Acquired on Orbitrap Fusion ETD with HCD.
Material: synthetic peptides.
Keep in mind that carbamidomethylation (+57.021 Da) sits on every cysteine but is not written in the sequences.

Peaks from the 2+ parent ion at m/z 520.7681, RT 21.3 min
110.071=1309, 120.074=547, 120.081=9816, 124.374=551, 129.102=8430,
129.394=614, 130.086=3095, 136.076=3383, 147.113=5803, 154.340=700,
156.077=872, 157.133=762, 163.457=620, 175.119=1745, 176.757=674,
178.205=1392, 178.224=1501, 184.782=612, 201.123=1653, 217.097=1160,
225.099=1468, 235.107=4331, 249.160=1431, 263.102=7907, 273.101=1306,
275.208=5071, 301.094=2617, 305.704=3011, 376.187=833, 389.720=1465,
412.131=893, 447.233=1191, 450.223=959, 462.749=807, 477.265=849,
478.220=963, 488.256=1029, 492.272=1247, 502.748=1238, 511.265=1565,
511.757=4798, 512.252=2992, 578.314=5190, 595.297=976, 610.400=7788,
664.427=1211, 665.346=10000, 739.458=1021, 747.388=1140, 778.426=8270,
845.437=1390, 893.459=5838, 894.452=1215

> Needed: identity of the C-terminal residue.
Lysine, i.e. K.

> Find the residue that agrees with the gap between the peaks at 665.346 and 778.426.
Peak-to-peak difference 113.080; matches leucine or isoleucine (L/I), residue mass 113.084.

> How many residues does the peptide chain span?
9 amino acid residues.

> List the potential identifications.
FDLSTSDKK
Reliability: high, 99%

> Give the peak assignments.
147.113 y1
275.208 y2
477.265 y4
578.314 y5
665.346 y6
778.426 y7
389.720 y7++
893.459 y8
447.233 y8++
263.102 b2
376.187 b3
129.102 y1-H2O
130.086 y1-NH3
235.107 a2
511.757 p-H2O++
512.252 p-NH3++
201.123 int LS
120.081 F immonium